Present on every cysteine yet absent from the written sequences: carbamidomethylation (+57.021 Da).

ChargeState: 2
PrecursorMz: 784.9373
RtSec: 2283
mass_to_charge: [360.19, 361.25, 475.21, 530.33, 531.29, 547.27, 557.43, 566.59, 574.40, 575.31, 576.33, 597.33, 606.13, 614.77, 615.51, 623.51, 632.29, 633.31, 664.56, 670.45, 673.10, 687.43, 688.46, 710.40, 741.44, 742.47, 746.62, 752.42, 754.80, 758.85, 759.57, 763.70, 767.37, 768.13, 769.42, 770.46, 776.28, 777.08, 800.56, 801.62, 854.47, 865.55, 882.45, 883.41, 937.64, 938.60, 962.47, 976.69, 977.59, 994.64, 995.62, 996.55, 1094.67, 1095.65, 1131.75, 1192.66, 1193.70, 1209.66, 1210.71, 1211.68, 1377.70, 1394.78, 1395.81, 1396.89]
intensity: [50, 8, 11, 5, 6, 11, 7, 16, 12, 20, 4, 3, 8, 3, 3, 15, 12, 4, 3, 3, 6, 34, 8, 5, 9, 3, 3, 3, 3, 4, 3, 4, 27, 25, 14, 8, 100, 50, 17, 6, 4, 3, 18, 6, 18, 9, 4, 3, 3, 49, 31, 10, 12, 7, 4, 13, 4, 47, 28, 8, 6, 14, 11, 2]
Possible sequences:
  (pyro)-QLVNHGHILVDGKR (prob. 0.99)
Molecular formula: C69H113N23O19
Explained intensity: 74%
Cleavages seen: 11 of 13
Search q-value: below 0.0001
Neutral mass: 1567.860 Da
Residues whose order the peaks leave open: Q1-L2, G12-K13
Peak annotations: [(360.19, "y3"), (361.25, "y3 M+1"), (475.21, "y4"), (547.27, "a5"), (566.59, "y10(2+)"), (574.40, "y5"), (575.31, "b5"), (576.33, "b5 M+1"), (623.51, "y11(2+)"), (632.29, "b6"), (633.31, "b6 M+1"), (670.45, "y6-NH3"), (673.10, "y12(2+)"), (687.43, "y6"), (688.46, "y6 M+1"), (741.44, "a7"), (752.42, "b7-NH3"), (769.42, "b7"), (770.46, "b7 M+1"), (776.28, "parent-H2O(2+)"), (800.56, "y7"), (801.62, "y7 M+1"), (854.47, "a8"), (865.55, "b8-NH3"), (882.45, "b8"), (883.41, "b8 M+1"), (937.64, "y8"), (938.60, "y8 M+1"), (976.69, "y9-H2O"), (994.64, "y9"), (1094.67, "b10"), (1095.65, "b10 M+1"), (1131.75, "y10"), (1192.66, "b11-NH3"), (1193.70, "b11-NH3 M+1"), (1209.66, "b11"), (1210.71, "b11 M+1"), (1377.70, "b13-NH3"), (1394.78, "b13"), (1395.81, "b13 M+1")]

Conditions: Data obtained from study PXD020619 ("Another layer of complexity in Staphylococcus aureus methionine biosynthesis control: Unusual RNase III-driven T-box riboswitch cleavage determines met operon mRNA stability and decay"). Sample species: Staphylococcus aureus subsp. aureus str. Newman. Protease: trypsin. Spectra were acquired by CID fragmentation. Fragments were measured at unit resolution, so match them within 0.5 m/z.